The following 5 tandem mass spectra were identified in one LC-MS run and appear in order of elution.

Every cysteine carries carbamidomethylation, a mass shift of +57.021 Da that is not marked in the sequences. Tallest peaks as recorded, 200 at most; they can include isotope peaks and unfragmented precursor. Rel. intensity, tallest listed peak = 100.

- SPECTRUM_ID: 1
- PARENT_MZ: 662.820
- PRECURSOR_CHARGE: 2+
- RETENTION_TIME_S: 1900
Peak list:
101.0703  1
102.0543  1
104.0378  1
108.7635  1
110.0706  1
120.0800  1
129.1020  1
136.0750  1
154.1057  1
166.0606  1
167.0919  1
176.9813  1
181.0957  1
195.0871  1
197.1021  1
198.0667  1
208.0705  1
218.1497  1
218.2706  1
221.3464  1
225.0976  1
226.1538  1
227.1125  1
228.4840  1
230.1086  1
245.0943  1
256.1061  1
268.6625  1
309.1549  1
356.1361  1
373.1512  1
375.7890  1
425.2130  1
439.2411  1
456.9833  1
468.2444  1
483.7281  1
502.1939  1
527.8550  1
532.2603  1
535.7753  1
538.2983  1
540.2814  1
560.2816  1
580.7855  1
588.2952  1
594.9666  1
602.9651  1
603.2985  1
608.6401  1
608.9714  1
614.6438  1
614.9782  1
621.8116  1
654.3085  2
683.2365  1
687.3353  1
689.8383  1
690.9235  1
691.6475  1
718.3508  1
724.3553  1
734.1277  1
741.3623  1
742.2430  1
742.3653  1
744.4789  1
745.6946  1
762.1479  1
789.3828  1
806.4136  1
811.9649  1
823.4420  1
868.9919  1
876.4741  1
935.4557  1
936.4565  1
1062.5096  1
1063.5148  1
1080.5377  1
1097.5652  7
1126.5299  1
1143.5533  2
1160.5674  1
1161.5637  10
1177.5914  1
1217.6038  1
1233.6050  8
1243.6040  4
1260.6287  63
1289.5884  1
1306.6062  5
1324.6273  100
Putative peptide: M(+15.99)PQEERLSRY
Confidence: 90%
Intensity explained: 49%; Observed mass: 1323.625 Da
Fragment ions:
mz,ion
101.0703,imm Q
102.0543,imm E
136.0750,imm Y
181.0957,b2-CH4SO
245.0943,b2
309.1549,b3-CH4SO
373.1512,b3
425.2130,y3
502.1939,b4
532.2603,y8-NH3++
538.2983,y4
580.7855,y9-NH3++
654.3085,p-NH3++
806.4136,y6-NH3
823.4420,y6
935.4557,y7-NH3
936.4565,y7-NH3 13C
1080.5377,y8
1126.5299,b9-NH3
1143.5533,b9
1160.5674,y9-NH3
1177.5914,y9
1324.6273,p

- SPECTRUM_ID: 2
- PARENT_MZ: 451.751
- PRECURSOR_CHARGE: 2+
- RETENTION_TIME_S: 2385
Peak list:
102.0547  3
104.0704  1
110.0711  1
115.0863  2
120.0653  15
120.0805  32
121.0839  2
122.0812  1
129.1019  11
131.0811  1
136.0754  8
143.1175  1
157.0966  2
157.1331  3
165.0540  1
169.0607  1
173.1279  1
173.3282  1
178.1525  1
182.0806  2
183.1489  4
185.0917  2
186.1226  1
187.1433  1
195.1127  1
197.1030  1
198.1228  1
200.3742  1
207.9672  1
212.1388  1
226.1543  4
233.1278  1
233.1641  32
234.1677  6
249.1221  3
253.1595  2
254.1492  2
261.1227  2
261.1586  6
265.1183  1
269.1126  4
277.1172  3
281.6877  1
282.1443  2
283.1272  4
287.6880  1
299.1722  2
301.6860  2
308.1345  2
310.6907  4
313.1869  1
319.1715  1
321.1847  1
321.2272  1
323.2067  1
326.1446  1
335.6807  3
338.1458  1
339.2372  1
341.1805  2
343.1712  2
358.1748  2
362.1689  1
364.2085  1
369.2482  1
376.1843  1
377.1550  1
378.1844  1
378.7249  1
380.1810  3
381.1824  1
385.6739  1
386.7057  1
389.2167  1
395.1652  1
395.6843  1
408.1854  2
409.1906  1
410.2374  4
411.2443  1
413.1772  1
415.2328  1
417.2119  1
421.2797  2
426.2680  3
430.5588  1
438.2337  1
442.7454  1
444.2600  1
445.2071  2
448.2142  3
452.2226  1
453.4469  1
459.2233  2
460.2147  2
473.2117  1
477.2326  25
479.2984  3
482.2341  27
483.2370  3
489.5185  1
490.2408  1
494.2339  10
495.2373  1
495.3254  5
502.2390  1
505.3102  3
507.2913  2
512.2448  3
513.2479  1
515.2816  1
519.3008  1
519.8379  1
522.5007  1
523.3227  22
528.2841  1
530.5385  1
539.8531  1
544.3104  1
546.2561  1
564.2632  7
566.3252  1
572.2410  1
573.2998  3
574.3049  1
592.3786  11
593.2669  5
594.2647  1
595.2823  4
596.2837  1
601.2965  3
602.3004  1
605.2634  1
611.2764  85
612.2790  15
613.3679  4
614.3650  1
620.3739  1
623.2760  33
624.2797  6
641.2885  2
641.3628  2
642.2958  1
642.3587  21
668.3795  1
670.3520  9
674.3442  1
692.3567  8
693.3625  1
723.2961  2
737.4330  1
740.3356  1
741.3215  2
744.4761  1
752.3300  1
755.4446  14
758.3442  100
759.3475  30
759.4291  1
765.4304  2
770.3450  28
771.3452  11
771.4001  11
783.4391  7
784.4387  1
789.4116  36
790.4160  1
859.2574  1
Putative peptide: LPKSPPYT
Confidence: 99%
Intensity explained: 28%; Observed mass: 901.487 Da
Fragment ions:
mz,ion
102.0547,y1-H2O
120.0653,y1
136.0754,imm Y
183.1489,a2
253.1595,b5-H2O++
265.1183,y2-H2O
282.1443,SPP internal
283.1272,y2
301.6860,b6-H2O++
310.6907,b6++
313.1869,PKS internal
321.2272,b3-H2O
339.2372,b3
358.1748,PPY internal
362.1689,y3-H2O
380.1810,y3
381.1824,y3 13C
410.2374,PKSP internal
411.2443,PKSP internal 13C
426.2680,b4
442.7454,p-H2O++
445.2071,SPPY internal
459.2233,y4-H2O
477.2326,y4
495.3254,a5
505.3102,b5-H2O
507.2913,PKSPP internal
523.3227,b5
546.2561,y5-H2O
564.2632,y5
592.3786,a6
620.3739,b6
670.3520,PKSPPY internal
674.3442,y6-H2O
692.3567,y6
693.3625,y6 13C
755.4446,a7
765.4304,b7-H2O
771.4001,y7-H2O
783.4391,b7
784.4387,b7 13C
789.4116,y7
790.4160,y7 13C

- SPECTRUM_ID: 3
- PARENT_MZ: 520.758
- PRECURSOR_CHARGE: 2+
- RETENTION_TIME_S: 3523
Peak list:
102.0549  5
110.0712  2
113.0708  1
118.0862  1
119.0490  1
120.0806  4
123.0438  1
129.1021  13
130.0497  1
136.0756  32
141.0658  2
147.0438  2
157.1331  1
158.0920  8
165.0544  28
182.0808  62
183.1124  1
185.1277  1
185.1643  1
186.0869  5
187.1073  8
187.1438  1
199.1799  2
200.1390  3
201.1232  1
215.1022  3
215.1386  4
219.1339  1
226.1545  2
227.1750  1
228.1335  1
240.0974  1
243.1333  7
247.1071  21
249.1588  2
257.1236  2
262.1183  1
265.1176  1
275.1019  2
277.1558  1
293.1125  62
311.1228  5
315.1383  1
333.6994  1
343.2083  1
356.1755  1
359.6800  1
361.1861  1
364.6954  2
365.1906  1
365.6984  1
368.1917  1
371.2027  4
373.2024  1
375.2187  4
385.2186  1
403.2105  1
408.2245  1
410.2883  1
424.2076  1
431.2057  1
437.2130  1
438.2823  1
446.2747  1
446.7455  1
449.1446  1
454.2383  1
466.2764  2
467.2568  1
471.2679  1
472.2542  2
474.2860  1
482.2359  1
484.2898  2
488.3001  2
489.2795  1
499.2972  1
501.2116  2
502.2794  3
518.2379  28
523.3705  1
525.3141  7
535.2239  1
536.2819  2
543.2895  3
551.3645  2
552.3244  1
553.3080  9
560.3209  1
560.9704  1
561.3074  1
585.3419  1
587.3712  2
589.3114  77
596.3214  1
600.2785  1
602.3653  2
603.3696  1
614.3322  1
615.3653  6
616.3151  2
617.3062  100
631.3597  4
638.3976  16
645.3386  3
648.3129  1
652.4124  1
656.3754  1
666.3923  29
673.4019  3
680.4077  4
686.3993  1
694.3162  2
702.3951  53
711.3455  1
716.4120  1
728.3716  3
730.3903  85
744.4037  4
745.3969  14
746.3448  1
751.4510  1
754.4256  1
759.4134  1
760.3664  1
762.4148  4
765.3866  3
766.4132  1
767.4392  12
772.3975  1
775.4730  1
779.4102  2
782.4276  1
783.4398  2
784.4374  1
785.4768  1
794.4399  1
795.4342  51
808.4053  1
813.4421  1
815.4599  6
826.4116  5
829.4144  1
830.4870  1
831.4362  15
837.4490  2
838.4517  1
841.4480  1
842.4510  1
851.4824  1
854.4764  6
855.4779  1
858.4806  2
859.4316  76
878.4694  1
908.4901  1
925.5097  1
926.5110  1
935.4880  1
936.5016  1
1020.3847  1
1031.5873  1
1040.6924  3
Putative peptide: DVRM(+15.99)VIEY
Confidence: 99%
Intensity explained: 71%; Observed mass: 1039.501 Da
Fragment ions:
mz,ion
102.0549,imm E
136.0756,imm Y
182.0808,y1
187.1073,a2
215.1022,b2
215.1386,IE-CO internal
243.1333,IE internal
293.1125,y2-H2O
311.1228,y2
343.2083,a3
371.2027,b3
403.2105,VRM(+15.99) internal
424.2076,y3
454.2383,y7-H2O++
501.2116,b4-NH3
502.2794,VRM(+15.99)V internal
518.2379,b4
553.3080,b5-CH4SO
589.3114,a5
600.2785,b5-NH3
617.3062,b5
666.3923,b6-CH4SO
702.3951,a6
730.3903,b6
762.4148,y6-CH4SO
795.4342,b7-CH4SO
808.4053,y6-H2O
826.4116,y6
831.4362,a7
859.4316,b7
Likely interfering peptide: NAAKVFNLY (2+, m/z 520.28): b2 186.0869, b3 257.1236, b4 385.2186, b5 484.2898, b7 745.3969, y6 783.4398, y7 854.4764, b8 858.4806, y8 925.5097

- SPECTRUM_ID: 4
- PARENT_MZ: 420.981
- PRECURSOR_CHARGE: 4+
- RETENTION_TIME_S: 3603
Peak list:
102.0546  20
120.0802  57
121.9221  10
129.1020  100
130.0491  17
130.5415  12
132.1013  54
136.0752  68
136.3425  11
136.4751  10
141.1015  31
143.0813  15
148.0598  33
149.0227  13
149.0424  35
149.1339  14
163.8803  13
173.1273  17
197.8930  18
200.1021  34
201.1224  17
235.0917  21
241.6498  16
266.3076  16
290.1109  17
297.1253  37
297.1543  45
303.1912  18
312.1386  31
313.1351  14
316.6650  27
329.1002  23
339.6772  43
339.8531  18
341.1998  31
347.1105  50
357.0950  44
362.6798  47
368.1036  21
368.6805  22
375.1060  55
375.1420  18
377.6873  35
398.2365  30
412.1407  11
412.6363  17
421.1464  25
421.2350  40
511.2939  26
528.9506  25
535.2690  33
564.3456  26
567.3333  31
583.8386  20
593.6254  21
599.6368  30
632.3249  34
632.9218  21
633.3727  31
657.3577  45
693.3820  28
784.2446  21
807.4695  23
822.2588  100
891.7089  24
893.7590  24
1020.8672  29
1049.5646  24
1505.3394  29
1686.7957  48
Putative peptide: PAQAPKRTQAPTKASE
Confidence: 90%
Intensity explained: 15%; Observed mass: 1679.895 Da
Fragment ions:
mz,ion
102.0546,imm E
130.0491,y1-H2O
141.1015,a2
148.0598,y1
235.0917,y2
297.1543,b3
316.6650,y6++
535.2690,y5
632.3249,y6
657.3577,y12++

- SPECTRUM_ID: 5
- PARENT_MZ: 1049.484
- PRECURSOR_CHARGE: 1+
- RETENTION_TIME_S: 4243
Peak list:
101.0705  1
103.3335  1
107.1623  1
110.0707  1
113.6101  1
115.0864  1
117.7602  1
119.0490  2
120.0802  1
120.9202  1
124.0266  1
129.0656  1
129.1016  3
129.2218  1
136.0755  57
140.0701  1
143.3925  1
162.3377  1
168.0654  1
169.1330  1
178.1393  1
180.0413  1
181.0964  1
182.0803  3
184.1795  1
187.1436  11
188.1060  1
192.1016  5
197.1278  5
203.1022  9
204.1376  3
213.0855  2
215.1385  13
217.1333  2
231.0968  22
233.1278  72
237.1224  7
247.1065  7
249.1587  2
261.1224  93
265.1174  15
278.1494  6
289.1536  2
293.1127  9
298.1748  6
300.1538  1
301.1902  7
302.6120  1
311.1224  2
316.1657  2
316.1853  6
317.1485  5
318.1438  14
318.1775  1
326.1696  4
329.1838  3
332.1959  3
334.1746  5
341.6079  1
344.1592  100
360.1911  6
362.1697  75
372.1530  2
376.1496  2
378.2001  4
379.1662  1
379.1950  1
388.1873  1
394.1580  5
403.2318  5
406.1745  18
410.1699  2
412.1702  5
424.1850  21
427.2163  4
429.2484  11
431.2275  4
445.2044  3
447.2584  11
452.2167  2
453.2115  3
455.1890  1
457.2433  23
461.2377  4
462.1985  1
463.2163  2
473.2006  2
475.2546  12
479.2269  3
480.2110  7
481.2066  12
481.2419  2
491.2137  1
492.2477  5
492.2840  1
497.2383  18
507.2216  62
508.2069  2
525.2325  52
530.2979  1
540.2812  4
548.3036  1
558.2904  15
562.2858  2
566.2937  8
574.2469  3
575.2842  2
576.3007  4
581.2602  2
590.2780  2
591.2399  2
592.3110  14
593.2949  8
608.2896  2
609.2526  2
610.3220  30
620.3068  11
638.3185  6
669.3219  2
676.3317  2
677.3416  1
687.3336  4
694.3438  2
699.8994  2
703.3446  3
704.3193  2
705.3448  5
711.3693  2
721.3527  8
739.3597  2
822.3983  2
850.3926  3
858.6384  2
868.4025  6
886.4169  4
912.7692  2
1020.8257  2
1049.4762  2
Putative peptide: YPYTITEY
Confidence: 99%
Intensity explained: 63%; Observed mass: 1048.477 Da
Fragment ions:
mz,ion
136.0755,imm Y
182.0803,y1
233.1278,a2
261.1224,b2
293.1127,y2-H2O
298.1748,TIT-H2O internal
311.1224,y2
316.1853,TIT internal
344.1592,PYT-H2O internal
360.1911,YTI-H2O internal
362.1697,PYT internal
378.2001,YTI internal
394.1580,y3-H2O
412.1702,y3
424.1850,b3
475.2546,PYTI internal
497.2383,a4
507.2216,b4-H2O
525.2325,b4
576.3007,PYTIT internal
608.2896,y5-H2O
610.3220,a5
620.3068,b5-H2O
638.3185,b5
705.3448,PYTITE internal
711.3693,a6
721.3527,b6-H2O
739.3597,b6
850.3926,b7-H2O
868.4025,b7
886.4169,y7
1049.4762,p

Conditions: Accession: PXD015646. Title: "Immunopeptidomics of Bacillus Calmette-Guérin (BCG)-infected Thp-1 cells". Sample conditions: organism: Homo sapiens infected with Mycobacterium bovis BCG; strain: THP-1; material: macrophage-like cells (PMA-differentiated); treatment: infection with BCG-GFP; extract: HLA class I-bound peptides (W6/32 immunoprecipitation); fraction: pooled even HPLC fractions. The analysis was done without digesting the sample with a protease. The mass spectrometer used for acquisition was Orbitrap Fusion Lumos.